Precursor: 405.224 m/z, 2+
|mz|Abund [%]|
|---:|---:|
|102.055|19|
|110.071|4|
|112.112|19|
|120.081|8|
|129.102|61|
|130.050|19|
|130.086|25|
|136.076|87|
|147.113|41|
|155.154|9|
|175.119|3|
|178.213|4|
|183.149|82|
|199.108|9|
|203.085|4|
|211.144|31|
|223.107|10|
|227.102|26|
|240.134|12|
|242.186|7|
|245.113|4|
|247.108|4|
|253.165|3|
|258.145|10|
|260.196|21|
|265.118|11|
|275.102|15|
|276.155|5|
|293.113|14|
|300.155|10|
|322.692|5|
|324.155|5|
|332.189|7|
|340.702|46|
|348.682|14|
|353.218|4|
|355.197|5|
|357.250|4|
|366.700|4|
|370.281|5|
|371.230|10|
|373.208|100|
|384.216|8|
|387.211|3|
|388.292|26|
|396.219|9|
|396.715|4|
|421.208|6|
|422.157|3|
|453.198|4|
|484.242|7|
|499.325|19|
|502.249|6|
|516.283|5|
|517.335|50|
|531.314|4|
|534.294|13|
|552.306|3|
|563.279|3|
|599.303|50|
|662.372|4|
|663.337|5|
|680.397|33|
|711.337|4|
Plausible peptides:
#1 (+26)-LAPEPEK	0.85
Modified residues: an acetaldehyde adduct on the N-terminus; Neutral mass: 808.433 Da; Order not fixed by the main ion series: L1-A2
Fragment ions:
y3+: 373.208
a2+: 183.149
y1-H2O+: 129.102
y5+: 599.303
y1+: 147.113
b2+: 211.144
int PE: 227.102
y1-NH3+: 130.086
a1+: 112.112
imm E: 102.055
b5+: 534.294
y2-H2O+: 258.145
y5++: 300.155
precursor-H2O++: 396.219
int PE-CO: 199.108
y4-H2O+: 484.242
y4+: 502.249
b6+: 663.337
y2+: 276.155
int PEP: 324.155
b5-H2O+: 516.283
y3-H2O+: 355.197
int PEPE: 453.198

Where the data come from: Recorded for this sample: run type: standard; material: synthetic tryptic peptide pool. Instrument: Orbitrap Fusion ETD, HCD. These are synthetic peptides, not a digest.